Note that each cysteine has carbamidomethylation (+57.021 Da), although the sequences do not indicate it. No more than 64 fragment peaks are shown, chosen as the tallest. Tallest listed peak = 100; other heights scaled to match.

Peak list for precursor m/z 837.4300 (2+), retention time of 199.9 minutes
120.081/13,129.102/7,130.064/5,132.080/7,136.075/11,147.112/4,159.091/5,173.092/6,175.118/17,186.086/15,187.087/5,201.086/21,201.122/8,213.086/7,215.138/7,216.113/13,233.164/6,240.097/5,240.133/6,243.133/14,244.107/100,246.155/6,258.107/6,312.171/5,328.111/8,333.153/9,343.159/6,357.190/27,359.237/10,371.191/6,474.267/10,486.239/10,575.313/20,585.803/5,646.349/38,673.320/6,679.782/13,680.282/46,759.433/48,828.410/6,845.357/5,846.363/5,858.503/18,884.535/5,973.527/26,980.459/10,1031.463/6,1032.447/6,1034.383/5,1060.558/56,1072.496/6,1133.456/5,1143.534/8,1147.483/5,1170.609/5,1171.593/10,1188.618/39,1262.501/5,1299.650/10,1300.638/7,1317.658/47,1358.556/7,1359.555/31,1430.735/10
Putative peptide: GWIEQSDVLATDLAR
ID confidence: 99%
Not ruled out: none in contention
Molecular formula: C73H116N20O25
Calculated mass: 1672.8420 Da
Precursor mass error: +2.0 ppm
Backbone bonds with an ion: 13 of 14
Peaks accounted for: immonium W 159.09 | internal AT 173.09 | y1 175.12 | internal IE-CO 215.14 | a2 216.11 | internal EQ-H2O 240.10 | internal IE 243.13 | b2 244.11 | y2 246.16 | internal EQ 258.11 | b3 357.19 | y3 359.24 | internal IEQ 371.19 | y4 474.27 | y5 575.31 | y11-H2O++ 585.80 | y6 646.35 | y7 759.43 | y8 858.50 | y9 973.53 | y10 1060.56 | y11-H2O 1170.61 | y11-NH3 1171.59 | y11 1188.62 | y12-H2O 1299.65 | y12-NH3 1300.64 | y12 1317.66 | y13 1430.74

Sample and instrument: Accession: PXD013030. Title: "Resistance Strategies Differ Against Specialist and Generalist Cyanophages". Sample conditions: organism: Synechococcus; treatment: cyanophage infection. Proteins were subjected to digestion with trypsin. Acquired on Q Exactive with HCD.